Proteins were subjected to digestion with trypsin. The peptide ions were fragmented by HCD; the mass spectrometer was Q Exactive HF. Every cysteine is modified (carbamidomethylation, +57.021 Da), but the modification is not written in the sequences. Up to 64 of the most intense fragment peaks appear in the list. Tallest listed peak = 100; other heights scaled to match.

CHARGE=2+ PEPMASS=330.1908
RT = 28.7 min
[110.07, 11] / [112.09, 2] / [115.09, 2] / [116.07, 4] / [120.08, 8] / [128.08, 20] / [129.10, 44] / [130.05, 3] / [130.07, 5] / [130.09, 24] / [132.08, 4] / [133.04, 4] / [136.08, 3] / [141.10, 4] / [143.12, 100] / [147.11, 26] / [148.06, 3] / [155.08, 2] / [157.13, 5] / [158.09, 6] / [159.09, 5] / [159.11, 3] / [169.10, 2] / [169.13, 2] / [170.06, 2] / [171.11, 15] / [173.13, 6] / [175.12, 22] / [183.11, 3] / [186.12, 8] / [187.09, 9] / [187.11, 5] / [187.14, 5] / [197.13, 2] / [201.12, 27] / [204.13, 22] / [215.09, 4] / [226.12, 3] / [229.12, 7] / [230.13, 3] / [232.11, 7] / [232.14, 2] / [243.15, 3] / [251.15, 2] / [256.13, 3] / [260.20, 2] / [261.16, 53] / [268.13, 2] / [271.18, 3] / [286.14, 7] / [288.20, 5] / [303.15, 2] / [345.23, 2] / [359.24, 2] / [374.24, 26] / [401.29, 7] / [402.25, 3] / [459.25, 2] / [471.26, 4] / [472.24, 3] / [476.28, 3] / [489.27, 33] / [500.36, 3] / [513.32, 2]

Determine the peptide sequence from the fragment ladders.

Given a precursor m/z of 330.1908 and a charge of 2+, the neutral mass equals 658.367 Da.

y ions: C-terminus first, starting mass water plus a proton (19.018):
y1 147.11: +128.09 = K
y2 204.13: +57.02 = G
y3 261.16: +57.03 = G
y4 374.24: +113.08 = L/I
y5 489.27: +115.03 = D
MH+ exceeds the last y ion by 170.10, corresponding to perhaps A + V, or G + L/I (order unknown)

b ladder (N-terminus first), start = proton (1.007):
b2 171.11: +170.10 = perhaps A + V, or G + L/I (order unknown)
b3 286.14: +115.03 = D

Combined: (170.10 Da)DLGGK. These steps give only the mass of each gap. Mass does not tell L from I, so L stands for either.

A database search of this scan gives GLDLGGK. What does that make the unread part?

170.10 Da is GL, whose residues add up to 170.106.
Calculated mass 658.365 Da; observed 658.367 Da.

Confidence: 99%
What each peak is:
129.10 → y1-H2O
130.09 → y1-NH3
143.12 → a2
147.11 → y1
171.11 → b2
186.12 → y2-H2O
187.11 → y2-NH3
201.12 → internal-LD-CO
204.13 → y2
229.12 → internal-LD
243.15 → y3-H2O
261.16 → y3
268.13 → b3-H2O
286.14 → b3
374.24 → y4
471.26 → y5-H2O
472.24 → y5-NH3
489.27 → y5